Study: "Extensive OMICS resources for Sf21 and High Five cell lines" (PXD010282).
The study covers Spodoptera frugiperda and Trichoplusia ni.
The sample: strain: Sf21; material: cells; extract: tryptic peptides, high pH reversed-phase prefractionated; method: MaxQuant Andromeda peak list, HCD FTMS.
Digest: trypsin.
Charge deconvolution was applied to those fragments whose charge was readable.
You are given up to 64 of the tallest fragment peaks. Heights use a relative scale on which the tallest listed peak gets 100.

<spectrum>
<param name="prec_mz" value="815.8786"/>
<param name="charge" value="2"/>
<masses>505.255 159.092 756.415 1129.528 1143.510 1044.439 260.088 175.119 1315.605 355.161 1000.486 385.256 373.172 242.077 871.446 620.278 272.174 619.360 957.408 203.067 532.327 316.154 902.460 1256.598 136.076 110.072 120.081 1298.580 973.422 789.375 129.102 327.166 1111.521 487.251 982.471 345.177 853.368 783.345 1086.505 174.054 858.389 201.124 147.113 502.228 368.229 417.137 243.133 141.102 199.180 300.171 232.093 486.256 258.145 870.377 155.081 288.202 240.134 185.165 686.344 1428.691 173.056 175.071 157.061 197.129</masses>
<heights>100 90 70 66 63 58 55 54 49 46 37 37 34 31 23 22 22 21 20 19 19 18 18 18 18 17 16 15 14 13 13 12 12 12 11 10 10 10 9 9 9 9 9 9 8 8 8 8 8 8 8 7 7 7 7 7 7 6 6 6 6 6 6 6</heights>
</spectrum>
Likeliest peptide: SDLWEEDHSFPIR (99%)
Modified residues: none; Chemical formula: C73H103N19O24; Error: +0.2 ppm; Measured neutral mass: 1629.743 Da; Residues the ladder does not order: S1-D2
What each peak is: 110.072 is Imm-H, 120.081 is Imm-F, 159.092 is Imm-W, 175.071 is a2, 175.119 is y1, 203.067 is b2, 272.174 is LW-CO internal, 288.202 is y2, 300.171 is LW internal, 316.154 is b3, 368.229 is y3-NH3, 385.256 is y3, 502.228 is b4, 532.327 is y4, 619.360 is y5, 756.415 is y6, 871.446 is y7, 982.471 is y8-H2O, 1000.486 is y8, 1111.521 is y9-H2O, 1129.528 is y9, 1298.580 is y10-NH3, 1315.605 is y10, 1428.691 is y11